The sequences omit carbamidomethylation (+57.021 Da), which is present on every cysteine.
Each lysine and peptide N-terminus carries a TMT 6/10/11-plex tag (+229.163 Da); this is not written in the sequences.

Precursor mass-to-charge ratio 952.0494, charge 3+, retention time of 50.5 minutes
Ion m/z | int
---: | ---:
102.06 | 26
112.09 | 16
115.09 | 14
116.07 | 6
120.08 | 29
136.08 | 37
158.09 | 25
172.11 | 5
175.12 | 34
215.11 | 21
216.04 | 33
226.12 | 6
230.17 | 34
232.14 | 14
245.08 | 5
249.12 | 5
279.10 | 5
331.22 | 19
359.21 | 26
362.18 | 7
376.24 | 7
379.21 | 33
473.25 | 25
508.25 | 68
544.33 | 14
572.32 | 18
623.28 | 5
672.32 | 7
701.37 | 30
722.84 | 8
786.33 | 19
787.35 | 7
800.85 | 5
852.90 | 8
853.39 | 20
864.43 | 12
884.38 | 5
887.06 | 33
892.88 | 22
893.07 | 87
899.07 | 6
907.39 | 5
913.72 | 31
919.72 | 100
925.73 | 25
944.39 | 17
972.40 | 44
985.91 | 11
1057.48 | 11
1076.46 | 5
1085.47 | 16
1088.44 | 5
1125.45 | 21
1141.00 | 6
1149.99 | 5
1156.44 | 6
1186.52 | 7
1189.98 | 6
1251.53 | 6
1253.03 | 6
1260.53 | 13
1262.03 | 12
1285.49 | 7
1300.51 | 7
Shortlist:
  ENVEY[+79.9663]IEREES[+79.9663]DGEYDEFGR: near certain, 99%
Modified residues: phosphorylation on Y5 and phosphorylation on S11 | Molecular formula: C112[13C]4H171N28[15N]O51P2 | Error: +0.2 ppm | Bonds covered: 14 of 19 | Protein match: Zinc finger Ran-binding domain-containing protein 2 (ZRANB2, O95218) | Location: 110-129 | Protein's organism: Homo sapiens | Precursor neutral mass: 2853.126 Da
Interpreted peaks: E immonium at 102.06; R-NH3 immonium at 112.09; F immonium at 120.08; Y immonium at 136.08; y1-NH3 at 158.09; y1 at 175.12; y2-NH3 at 215.11; Y(ph) immonium at 216.04; intact tag at 230.17; y2 at 232.14; internal DE at 245.08; internal YD at 279.10; a1 at 331.22; b1 at 359.21; y3-NH3 at 362.18; y3 at 379.21; b2 at 473.25; y4 at 508.25; a3 at 544.33; b3 at 572.32; y5 at 623.28; b4 at 701.37; b10++ at 800.85; b12-H3PO4++ at 892.88; b5 at 944.39; y8 at 972.40; b14-H3PO4++ at 985.91; b6 at 1057.48; y10-H3PO4 at 1156.44; b7 at 1186.52; y11-H3PO4 at 1285.49

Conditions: Organism of origin: Homo sapiens. Experimental condition: material: epithelial cells; health: HER2-positive breast cancer; extract: phosphotyrosine immunoprecipitation and IMAC phosphopeptide enrichment. Digestion protease: trypsin. Instrument: Q Exactive; fragmentation: HCD.